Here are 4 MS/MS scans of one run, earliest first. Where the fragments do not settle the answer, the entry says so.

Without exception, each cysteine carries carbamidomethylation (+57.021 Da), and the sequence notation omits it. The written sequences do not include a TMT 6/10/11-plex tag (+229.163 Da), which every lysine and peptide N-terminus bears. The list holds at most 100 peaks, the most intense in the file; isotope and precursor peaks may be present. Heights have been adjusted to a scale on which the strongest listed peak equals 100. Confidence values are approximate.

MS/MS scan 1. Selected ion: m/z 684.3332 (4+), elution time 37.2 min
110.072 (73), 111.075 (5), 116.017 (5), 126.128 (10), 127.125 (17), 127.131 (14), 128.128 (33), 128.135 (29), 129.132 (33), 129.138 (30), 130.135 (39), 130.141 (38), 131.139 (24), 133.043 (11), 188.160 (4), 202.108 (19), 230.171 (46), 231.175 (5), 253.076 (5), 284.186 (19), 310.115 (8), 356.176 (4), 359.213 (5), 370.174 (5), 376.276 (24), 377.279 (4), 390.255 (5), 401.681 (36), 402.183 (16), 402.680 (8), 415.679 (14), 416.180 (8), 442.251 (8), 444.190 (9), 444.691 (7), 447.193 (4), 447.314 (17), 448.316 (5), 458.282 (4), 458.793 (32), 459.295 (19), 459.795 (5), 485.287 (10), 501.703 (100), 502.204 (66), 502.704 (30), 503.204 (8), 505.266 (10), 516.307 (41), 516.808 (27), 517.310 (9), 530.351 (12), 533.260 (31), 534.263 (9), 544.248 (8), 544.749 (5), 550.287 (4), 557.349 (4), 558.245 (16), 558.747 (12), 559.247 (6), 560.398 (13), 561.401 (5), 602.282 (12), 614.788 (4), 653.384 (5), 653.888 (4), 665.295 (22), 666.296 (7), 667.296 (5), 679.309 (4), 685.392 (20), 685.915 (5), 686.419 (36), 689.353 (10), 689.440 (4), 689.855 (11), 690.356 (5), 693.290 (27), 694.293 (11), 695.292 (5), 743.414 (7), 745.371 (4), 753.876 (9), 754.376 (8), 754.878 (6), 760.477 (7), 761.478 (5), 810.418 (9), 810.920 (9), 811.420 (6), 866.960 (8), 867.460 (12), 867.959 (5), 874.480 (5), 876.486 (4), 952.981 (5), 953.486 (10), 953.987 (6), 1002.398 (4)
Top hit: unknown

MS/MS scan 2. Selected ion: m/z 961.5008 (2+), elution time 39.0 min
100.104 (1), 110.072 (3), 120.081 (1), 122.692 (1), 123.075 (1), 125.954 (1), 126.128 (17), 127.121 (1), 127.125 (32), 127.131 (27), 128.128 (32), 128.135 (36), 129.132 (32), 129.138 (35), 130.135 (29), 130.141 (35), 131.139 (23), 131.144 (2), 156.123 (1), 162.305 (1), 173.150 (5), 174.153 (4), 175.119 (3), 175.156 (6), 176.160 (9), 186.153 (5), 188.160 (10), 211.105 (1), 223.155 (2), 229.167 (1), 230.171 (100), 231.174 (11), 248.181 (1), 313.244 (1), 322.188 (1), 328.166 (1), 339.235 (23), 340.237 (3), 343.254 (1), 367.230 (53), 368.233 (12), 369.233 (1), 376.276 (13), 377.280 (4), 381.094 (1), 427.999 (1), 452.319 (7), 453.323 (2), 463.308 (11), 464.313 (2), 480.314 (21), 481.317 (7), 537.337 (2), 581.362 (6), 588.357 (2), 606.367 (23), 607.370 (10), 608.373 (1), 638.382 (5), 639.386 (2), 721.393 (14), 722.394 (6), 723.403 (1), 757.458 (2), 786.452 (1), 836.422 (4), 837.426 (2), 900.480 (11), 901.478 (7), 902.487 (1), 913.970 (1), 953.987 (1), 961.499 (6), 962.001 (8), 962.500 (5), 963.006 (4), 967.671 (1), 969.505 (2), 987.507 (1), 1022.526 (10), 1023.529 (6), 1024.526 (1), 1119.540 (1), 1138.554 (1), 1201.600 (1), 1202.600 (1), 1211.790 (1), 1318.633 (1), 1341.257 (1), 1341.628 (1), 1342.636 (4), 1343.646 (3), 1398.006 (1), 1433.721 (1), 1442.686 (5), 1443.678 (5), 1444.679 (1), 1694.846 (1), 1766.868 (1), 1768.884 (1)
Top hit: HITGFDSVDDE(+14.02)SK
Chance of being right: 90%
Bonds covered: 11 of 12 | Residues the ladder does not order: F5-D6
Explained peaks: 230.171 is cleaved tag | 367.230 is b(1) | 128.135 is reporter ion | 130.141 is reporter ion | 129.138 is reporter ion | 129.132 is reporter ion | 127.125 is reporter ion | 128.128 is reporter ion | 130.135 is reporter ion | 127.131 is reporter ion | 606.367 is y(3) | 339.235 is a(1) | 131.139 is reporter ion | 480.314 is b(2) | 126.128 is reporter ion | 721.393 is y(4) | 376.276 is y(1) | 368.233 is b(1) 13C | 231.174 is cleaved tag 13C | 463.308 is y(2) | 900.480 is b(6) | 1022.526 is y(7) | 607.370 is y(3) 13C | 962.001 is prec^2+ 13C | 481.317 is b(2) 13C | 452.319 is a(2) | 901.478 is b(6) 13C | 581.362 is b(3) | 722.394 is y(4) 13C | 961.499 is prec^2+ | 1023.529 is y(7) 13C | 1442.686 is y(11) | 638.382 is b(4) | 962.500 is prec^2+ 13C2 | 1443.678 is y(11) 13C | 836.422 is y(5) | 963.006 is prec^2+ 13C3 | 377.280 is y(1) 13C | 110.072 is immonium H | 340.237 is a(1) 13C | 588.357 is y(3)-H2O | 639.386 is b(4) 13C | 464.313 is y(2) 13C | 837.426 is y(5) 13C | 453.323 is a(2) 13C | 969.505 is b(7)-H2O | 131.144 is reporter ion | 902.487 is b(6) 13C2 | 120.081 is immonium F | 1341.628 is y(10) | 1201.600 is b(9) | 987.507 is b(7) | 1024.526 is y(7) 13C2 | 1444.679 is y(11) 13C2 | 1202.600 is b(9) 13C | 127.121 is reporter ion | 369.233 is b(1) 13C2 | 1119.540 is y(8)-H2O | 723.403 is y(4) 13C2 | 608.373 is y(3) 13C2

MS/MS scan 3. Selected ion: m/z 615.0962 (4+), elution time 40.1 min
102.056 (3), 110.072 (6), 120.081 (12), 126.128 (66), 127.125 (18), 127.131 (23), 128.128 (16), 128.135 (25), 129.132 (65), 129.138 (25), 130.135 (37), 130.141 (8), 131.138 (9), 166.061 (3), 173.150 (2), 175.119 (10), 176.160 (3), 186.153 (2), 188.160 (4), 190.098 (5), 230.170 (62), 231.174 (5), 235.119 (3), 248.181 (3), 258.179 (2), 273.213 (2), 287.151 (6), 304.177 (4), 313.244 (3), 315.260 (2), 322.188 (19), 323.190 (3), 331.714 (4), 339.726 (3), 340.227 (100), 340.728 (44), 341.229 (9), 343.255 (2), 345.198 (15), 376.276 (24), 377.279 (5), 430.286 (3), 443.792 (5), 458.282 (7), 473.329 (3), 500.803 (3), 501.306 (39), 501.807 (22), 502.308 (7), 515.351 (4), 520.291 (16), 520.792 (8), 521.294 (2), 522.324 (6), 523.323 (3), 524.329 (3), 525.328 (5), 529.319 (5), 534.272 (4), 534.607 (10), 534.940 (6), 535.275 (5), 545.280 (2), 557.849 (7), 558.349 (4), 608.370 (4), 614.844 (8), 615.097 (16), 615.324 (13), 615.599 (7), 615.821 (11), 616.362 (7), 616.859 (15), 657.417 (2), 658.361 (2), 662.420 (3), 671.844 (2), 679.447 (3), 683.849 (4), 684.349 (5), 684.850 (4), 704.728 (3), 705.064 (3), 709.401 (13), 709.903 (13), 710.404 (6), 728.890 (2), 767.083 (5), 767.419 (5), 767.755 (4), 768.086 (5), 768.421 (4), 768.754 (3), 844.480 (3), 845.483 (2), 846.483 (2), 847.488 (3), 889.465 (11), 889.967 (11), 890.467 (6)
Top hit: DLAKDITSDTSGDFRK as its M+1 isotope
Chance of being right: 99%
Bonds covered: 10 of 15 | Residues the ladder does not order: S8-D9, T10-D13, F14-R15
Explained peaks: 340.227 is y(3)^2+ | 126.128 is reporter ion | 129.132 is reporter ion | 230.170 is cleaved tag | 340.728 is y(3)^2+ 13C | 501.306 is b(5)^2+ | 130.135 is reporter ion | 128.135 is reporter ion | 129.138 is reporter ion | 376.276 is y(1) | 127.131 is reporter ion | 501.807 is b(5)^2+ 13C | 127.125 is reporter ion | 615.097 is prec^4+ 13C | 128.128 is reporter ion | 520.291 is y(7)^2+ | 345.198 is b(1) | 709.903 is b(9)^2+ 13C | 709.401 is b(9)^2+ | 120.081 is immonium F | 889.465 is b(13)^2+ | 889.967 is b(13)^2+ 13C | 131.138 is reporter ion | 341.229 is y(3)^2+ 13C2 | 520.792 is y(7)^2+ 13C | 614.844 is prec^4+ | 130.141 is reporter ion | 502.308 is b(5)^2+ 13C2 | 458.282 is b(2) | 557.849 is b(6)^2+ | 890.467 is b(13)^2+ 13C2 | 710.404 is b(9)^2+ 13C2 | 231.174 is cleaved tag 13C | 529.319 is b(3) | 443.792 is b(4)^2+ | 377.279 is y(1) 13C | 304.177 is internal FR | 558.349 is b(6)^2+ 13C | 515.351 is y(2)-NH3 | 331.714 is y(3)-NH3^2+ | 608.370 is b(7)^2+ | 662.420 is y(3)-NH3 | 704.728 is y(15)^3+ | 430.286 is a(2) | 679.447 is y(3) | 705.064 is y(15)^3+ 13C | 657.417 is internal LAKD | 671.844 is y(10)^2+ | 258.179 is y(2)-NH3^2+ | 521.294 is y(7)^2+ 13C2

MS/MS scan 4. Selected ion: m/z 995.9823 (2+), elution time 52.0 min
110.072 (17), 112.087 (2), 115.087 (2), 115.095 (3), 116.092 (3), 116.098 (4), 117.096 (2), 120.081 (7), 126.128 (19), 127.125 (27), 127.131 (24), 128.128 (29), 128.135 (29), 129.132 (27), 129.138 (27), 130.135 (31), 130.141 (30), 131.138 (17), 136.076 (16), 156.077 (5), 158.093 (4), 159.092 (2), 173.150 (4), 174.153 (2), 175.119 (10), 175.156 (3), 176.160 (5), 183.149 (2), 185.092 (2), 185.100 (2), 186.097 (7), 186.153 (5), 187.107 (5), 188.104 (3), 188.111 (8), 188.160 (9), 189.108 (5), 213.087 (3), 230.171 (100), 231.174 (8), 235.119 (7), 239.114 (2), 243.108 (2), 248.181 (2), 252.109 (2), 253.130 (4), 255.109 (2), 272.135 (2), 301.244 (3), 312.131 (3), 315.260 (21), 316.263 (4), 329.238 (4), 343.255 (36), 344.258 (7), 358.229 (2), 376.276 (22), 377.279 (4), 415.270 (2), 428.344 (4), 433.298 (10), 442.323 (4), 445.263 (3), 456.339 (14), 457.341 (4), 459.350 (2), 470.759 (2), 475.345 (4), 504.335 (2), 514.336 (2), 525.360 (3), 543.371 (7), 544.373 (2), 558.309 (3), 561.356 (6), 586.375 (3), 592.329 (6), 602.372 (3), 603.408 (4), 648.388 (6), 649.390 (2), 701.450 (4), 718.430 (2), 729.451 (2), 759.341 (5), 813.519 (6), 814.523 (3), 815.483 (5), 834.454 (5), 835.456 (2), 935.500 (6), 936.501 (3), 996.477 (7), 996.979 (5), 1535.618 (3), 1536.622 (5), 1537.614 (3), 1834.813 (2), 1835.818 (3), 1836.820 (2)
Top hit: LISWYD(-18.01)NEYGYSNR
Chance of being right: 75%
Competing matches: LISWYDNE(-18.01)YGYSNR 10%; something unlisted 15%
Explained peaks (best match): 230.171 is cleaved tag | 343.255 is b(1) | 130.135 is reporter ion | 130.141 is reporter ion | 128.135 is reporter ion | 128.128 is reporter ion | 129.132 is reporter ion | 127.125 is reporter ion | 129.138 is reporter ion | 127.131 is reporter ion | 315.260 is a(1) | 126.128 is reporter ion | 131.138 is reporter ion | 136.076 is immonium Y | 456.339 is b(2) | 175.119 is y(1) | 231.174 is cleaved tag 13C | 344.258 is b(1) 13C | 543.371 is b(3) | 759.341 is y(6) | 1536.622 is y(12) 13C | 428.344 is a(2) | 457.341 is b(2) 13C | 158.093 is y(1)-NH3 | 316.263 is a(1) 13C | 525.360 is b(3)-H2O | 1535.618 is y(12) | 1537.614 is y(12) 13C2 | 544.373 is b(3) 13C | 272.135 is y(2)-NH3 | 159.092 is immonium W | 112.087 is immonium R-NH3 | 729.451 is b(4)

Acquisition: The sample was prepared from Mus musculus. Experimental condition: strain: C57BL/6 background; material: tibialis anterior muscle; health: mixed: healthy and Duchenne muscular dystrophy models; time: 16 weeks of age; multiplexed genotypes: wild type, mdx, mdx52 (3 mice each); fraction: IEF fraction 45. The protease here was trypsin. Note that the data were acquired on Q Exactive with HCD fragmentation.